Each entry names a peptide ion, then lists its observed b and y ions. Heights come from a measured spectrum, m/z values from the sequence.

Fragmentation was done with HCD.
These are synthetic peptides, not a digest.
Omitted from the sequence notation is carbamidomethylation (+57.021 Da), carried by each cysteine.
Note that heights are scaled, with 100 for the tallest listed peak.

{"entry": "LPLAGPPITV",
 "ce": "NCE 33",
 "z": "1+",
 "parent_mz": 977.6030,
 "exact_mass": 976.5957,
 "msms": {"211.144": [15, "b2"], "219.134": [3, "y2"], "324.228": [5, "b3"], "395.265": [4, "b4"], "429.271": [12, "y4"], "452.287": [6, "b5"], "526.324": [100, "y5"], "549.340": [8, "b6"], "583.345": [9, "y6"], "646.392": [7, "b7"], "654.382": [2, "y7"], "759.476": [6, "b8"], "860.524": [2, "b9"], "864.519": [6, "y9"]}}

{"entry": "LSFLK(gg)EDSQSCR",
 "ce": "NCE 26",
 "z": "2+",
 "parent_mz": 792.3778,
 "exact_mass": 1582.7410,
 "msms": {"175.119": [8, "y1"], "201.123": [5, "b2"], "335.150": [7, "y2"], "348.192": [24, "b3"], "422.182": [20, "y3"], "461.276": [7, "b4"], "550.240": [11, "y4"], "562.243": [22, "y8²⁺"], "618.786": [39, "y9²⁺"], "637.272": [26, "y5"], "692.320": [82, "y10²⁺"], "703.414": [33, "b5"], "735.836": [48, "y11²⁺"], "752.299": [41, "y6"], "832.456": [12, "b6"], "881.342": [100, "y7"], "947.483": [11, "b7"], "1034.515": [3, "b8"], "1123.480": [68, "y8"], "1162.574": [7, "b9"], "1236.564": [18, "y9"], "1249.606": [3, "b10"], "1383.632": [6, "y10"], "1409.637": [3, "b11"]}}

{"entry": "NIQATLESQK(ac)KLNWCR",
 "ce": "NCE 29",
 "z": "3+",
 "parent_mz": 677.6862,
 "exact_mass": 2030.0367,
 "msms": {"175.119": [11, "y1"], "228.134": [41, "b2"], "335.150": [10, "y2"], "356.193": [19, "b3"], "427.230": [8, "b4"], "438.729": [2, "y6²⁺"], "521.229": [15, "y3"], "523.782": [2, "y7²⁺"], "631.327": [32, "y9²⁺"], "635.272": [30, "y4"], "695.848": [30, "y10²⁺"], "748.356": [27, "y5"], "752.390": [27, "y11²⁺"], "802.914": [58, "y12²⁺"], "838.433": [96, "y13²⁺"], "876.451": [21, "y6"], "902.462": [100, "y14²⁺"], "1046.556": [9, "y7"], "1174.615": [3, "y8"], "1261.647": [14, "y9"], "1390.690": [7, "y10"]}}

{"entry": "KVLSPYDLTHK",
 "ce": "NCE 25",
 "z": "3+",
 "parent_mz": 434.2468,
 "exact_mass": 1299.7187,
 "msms": {"147.113": [6, "y1"], "228.171": [3, "b2"], "249.655": [13, "y4²⁺"], "263.173": [4, "b5²⁺"], "284.172": [13, "y2"], "307.169": [10, "y5²⁺"], "341.255": [7, "b3"], "385.219": [28, "y3"], "428.287": [42, "b4"], "437.227": [48, "y7²⁺"], "480.743": [27, "y8²⁺"], "498.303": [31, "y4"], "525.340": [48, "b5"], "537.285": [15, "y9²⁺"], "577.814": [4, "b10²⁺"], "586.819": [16, "y10²⁺"], "613.330": [100, "y5"], "688.403": [6, "b6"], "776.394": [22, "y6"], "803.430": [15, "b7"], "873.446": [16, "y7"], "960.479": [10, "y8"], "1017.562": [1, "b9"]}}

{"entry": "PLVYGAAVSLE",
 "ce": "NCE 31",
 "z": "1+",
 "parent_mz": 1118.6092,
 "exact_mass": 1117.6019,
 "msms": {"148.060": [2, "y1"], "211.144": [63, "b2"], "261.145": [3, "y2"], "310.213": [86, "b3"], "348.177": [4, "y3"], "447.245": [3, "y4"], "473.276": [28, "b4"], "518.282": [1, "y5"], "530.297": [26, "b5"], "601.334": [57, "b6"], "672.372": [100, "b7"], "771.440": [30, "b8"], "809.404": [4, "y8"], "858.472": [14, "b9"], "971.556": [2, "b10"]}}

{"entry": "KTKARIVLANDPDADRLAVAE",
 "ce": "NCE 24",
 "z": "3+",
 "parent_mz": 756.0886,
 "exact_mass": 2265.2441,
 "msms": {"148.060": [16, "y1"], "219.098": [28, "y2"], "230.150": [3, "b2"], "318.166": [4, "y3"], "399.271": [6, "b7²⁺"], "455.813": [11, "b8²⁺"], "491.332": [11, "b9²⁺"], "528.770": [27, "y10²⁺"], "548.353": [12, "b10²⁺"], "586.283": [2, "y11²⁺"], "605.867": [100, "b11²⁺"], "654.393": [3, "b12²⁺"], "658.388": [3, "y6"], "711.907": [7, "b13²⁺"], "773.415": [3, "y7"], "804.939": [3, "b15²⁺"], "844.452": [8, "y8"], "882.989": [2, "b16²⁺"], "910.620": [3, "b8"], "919.492": [1, "y17²⁺"], "939.531": [3, "b17²⁺"], "955.010": [3, "y18²⁺"], "959.479": [4, "y9"], "975.050": [16, "b18²⁺"], "981.657": [5, "b9"], "1019.058": [8, "y19²⁺"], "1024.584": [30, "b19²⁺"], "1056.532": [46, "y10"], "1060.103": [13, "b20²⁺"], "1069.582": [19, "y20²⁺"], "1095.700": [4, "b10"], "1171.559": [4, "y11"], "1210.727": [12, "b11"], "1285.602": [2, "y12"], "1356.639": [2, "y13"]}}

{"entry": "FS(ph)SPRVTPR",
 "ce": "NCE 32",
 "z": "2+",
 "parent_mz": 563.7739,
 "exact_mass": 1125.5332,
 "msms": {"175.119": [79, "y1"], "272.172": [72, "y2"], "363.224": [100, "y6²⁺"], "373.219": [32, "y3"], "406.741": [77, "y7²⁺"], "472.288": [66, "y4"]}}

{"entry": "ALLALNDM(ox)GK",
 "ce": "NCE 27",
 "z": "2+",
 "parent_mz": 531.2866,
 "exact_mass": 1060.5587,
 "msms": {"147.113": [1, "y1"], "185.128": [92, "b2"], "204.134": [2, "y2"], "298.213": [49, "b3"], "347.165": [5, "y6²⁺"], "351.170": [6, "y3"], "369.250": [25, "b4"], "382.684": [3, "y7²⁺"], "439.226": [49, "y8²⁺"], "466.197": [9, "y4"], "482.334": [4, "b5"], "495.768": [5, "y9²⁺"], "580.240": [41, "y5"], "693.324": [74, "y6"], "764.361": [100, "y7"], "877.445": [64, "y8"]}}

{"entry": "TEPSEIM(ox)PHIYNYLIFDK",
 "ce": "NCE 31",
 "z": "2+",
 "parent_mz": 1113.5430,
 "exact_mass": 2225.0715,
 "msms": {"147.113": [28, "y1"], "231.098": [24, "b2"], "262.140": [49, "y2"], "328.150": [2, "b3"], "409.208": [100, "y3"], "415.182": [2, "b4"], "522.292": [39, "y4"], "544.225": [13, "b5"], "635.376": [12, "y5"], "657.309": [14, "b6"], "663.348": [9, "y10²⁺"], "711.874": [12, "y11²⁺"], "785.392": [3, "y12²⁺"], "796.359": [3, "b13²⁺"], "798.440": [9, "y6"], "804.344": [13, "b7"], "841.934": [7, "y13²⁺"], "906.455": [3, "y14²⁺"], "912.483": [12, "y7"], "998.498": [57, "y16²⁺"], "1038.456": [7, "b9"], "1075.546": [32, "y8"], "1151.540": [4, "b10"], "1188.630": [13, "y9"], "1314.604": [3, "b11"], "1325.689": [9, "y10"], "1422.742": [57, "y11"], "1569.777": [7, "y12"], "1704.794": [3, "b14"], "1817.878": [2, "b15"]}}

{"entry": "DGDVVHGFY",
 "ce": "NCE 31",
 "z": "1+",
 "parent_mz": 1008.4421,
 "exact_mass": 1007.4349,
 "msms": {"182.081": [4, "y1"], "288.083": [35, "b3"], "329.150": [2, "y2"], "387.151": [39, "b4"], "486.219": [18, "b5"], "523.230": [100, "y4"], "622.298": [14, "y5"], "623.278": [47, "b6"], "680.300": [38, "b7"], "721.367": [7, "y6"], "827.368": [21, "b8"], "893.415": [6, "y8"]}}

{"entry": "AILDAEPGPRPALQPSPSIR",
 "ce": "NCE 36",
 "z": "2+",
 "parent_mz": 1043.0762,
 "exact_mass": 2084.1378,
 "msms": {"175.119": [32, "y1"], "185.128": [19, "b2"], "288.203": [4, "y2"], "298.213": [3, "b3"], "413.239": [8, "b4"], "472.288": [6, "y4"], "484.277": [3, "b5"], "559.304": [4, "b11²⁺"], "651.364": [3, "b13²⁺"], "656.373": [24, "y6"], "659.883": [4, "y12²⁺"], "736.920": [100, "y14²⁺"], "784.431": [4, "y7"], "801.442": [3, "y15²⁺"], "836.960": [75, "y16²⁺"], "894.474": [4, "y17²⁺"], "897.515": [3, "y8"], "1020.547": [3, "b10"], "1065.605": [36, "y10"], "1188.637": [2, "b12"], "1301.721": [6, "b13"], "1429.780": [9, "b14"], "1472.833": [2, "y14"], "1613.865": [4, "b16"]}}